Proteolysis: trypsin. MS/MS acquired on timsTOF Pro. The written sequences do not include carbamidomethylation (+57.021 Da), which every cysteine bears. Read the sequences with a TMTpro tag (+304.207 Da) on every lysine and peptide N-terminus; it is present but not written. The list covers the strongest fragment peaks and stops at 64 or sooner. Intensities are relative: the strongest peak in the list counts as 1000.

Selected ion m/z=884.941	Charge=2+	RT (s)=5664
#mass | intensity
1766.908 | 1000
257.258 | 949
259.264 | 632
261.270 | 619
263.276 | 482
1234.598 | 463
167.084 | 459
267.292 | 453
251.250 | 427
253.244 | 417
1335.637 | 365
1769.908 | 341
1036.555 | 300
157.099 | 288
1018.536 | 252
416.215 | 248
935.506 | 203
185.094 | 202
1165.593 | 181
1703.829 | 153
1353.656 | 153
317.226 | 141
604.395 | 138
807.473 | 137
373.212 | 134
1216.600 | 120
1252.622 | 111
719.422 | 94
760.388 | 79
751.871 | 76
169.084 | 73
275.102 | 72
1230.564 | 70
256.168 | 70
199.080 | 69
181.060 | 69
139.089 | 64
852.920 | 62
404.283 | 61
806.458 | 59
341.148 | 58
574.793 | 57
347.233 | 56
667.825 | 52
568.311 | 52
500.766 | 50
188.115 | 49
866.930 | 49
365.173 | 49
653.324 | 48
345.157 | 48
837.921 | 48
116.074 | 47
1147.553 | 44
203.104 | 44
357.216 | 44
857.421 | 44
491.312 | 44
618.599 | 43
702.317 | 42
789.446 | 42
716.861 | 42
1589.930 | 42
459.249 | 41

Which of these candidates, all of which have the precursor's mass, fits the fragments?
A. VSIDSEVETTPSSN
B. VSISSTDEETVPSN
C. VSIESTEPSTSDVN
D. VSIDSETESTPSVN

Choose D, VSIDSETESTPSVN.

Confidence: 0.99
Peak identities:
- 404.283: b1
- 416.215: y4
- 491.312: b2
- 604.395: b3
- 719.422: b4
- 806.458: b5
- 935.506: b6
- 1018.536: b7-H2O
- 1036.555: b7
- 1165.593: b8
- 1234.598: b9-H2O
- 1252.622: b9
- 1335.637: b10-H2O
- 1353.656: b10